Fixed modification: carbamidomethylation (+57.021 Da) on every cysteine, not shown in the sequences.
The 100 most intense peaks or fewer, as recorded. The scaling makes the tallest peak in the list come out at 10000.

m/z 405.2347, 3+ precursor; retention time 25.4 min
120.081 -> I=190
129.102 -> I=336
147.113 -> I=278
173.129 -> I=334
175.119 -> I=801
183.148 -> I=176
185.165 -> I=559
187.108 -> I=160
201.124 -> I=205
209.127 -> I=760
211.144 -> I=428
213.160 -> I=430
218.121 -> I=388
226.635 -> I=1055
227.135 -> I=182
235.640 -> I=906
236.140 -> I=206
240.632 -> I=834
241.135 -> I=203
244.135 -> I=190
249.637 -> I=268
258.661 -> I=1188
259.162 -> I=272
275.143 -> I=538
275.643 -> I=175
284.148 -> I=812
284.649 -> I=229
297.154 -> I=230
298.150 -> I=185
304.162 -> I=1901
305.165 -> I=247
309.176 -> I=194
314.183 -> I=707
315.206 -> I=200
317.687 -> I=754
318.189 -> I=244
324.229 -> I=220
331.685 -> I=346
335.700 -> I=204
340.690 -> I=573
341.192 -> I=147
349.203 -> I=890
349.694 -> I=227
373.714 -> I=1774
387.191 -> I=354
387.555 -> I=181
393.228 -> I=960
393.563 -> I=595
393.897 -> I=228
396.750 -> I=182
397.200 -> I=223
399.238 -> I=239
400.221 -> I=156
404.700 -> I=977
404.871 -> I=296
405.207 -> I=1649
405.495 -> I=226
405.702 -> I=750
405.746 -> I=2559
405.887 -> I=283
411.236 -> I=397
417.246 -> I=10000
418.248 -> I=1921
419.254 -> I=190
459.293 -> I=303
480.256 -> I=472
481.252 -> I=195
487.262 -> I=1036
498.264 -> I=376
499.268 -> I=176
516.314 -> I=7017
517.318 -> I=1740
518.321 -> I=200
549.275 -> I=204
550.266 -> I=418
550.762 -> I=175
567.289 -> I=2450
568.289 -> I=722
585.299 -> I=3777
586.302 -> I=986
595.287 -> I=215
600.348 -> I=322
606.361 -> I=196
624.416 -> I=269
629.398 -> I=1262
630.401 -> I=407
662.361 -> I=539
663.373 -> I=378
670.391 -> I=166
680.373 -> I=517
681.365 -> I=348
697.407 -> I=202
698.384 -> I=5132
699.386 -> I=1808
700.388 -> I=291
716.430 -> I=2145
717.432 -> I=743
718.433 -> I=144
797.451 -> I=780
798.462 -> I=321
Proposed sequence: KANPSSLVLER
Estimated confidence: confident, 99%
Mods: none; Chemical formula: C52H92N16O17; Error: -0.3 ppm; Matched intensity: 70%; Cleavages seen: 8 of 10; Observed mass: 1212.682 Da
Peak assignments: 417.25 is y3, 516.31 is y4, 698.38 is b7, 585.30 is b6, 567.29 is b6-H2O, 716.43 is y6, 418.25 is y3 13C, 304.16 is y2, 699.39 is b7 13C, 517.32 is y4 13C, 629.40 is y5, 258.66 is y4 2+, 586.30 is b6 13C, 393.23 is b4-H2O, 240.63 is b5-H2O 2+, 284.15 is b6-H2O 2+, 175.12 is y1, 797.45 is b8, 209.13 is y3 2+, 717.43 is y6 13C, 568.29 is b6-H2O 13C, 314.18 is b3, 340.69 is b7-H2O 2+, 185.17 is internal-LV-CO, 680.37 is b7-H2O, 480.26 is b5-H2O, 213.16 is internal-LV, 630.40 is y5 13C, 411.24 is b4, 498.26 is b5, 173.13 is internal-SL-CO, 700.39 is b7 13C2, 259.16 is y4 2+ 13C, 249.64 is b5 2+, 305.17 is y2 13C, 399.24 is y3-H2O, 297.15 is b3-NH3, 284.65 is b6-H2O 2+ 13C, 349.69 is b7 2+, 201.12 is internal-SL, 241.14 is b5-H2O 2+ 13C, 315.21 is y5 2+, 518.32 is y4 13C2, 419.25 is y3 13C2, 499.27 is b5 13C, 670.39 is a7, 400.22 is y3-NH3, 341.19 is b7-H2O 2+ 13C, 718.43 is y6 13C2

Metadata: Recorded for this sample: run type: standard. MS/MS fragmentation: HCD. Material: synthetic peptides.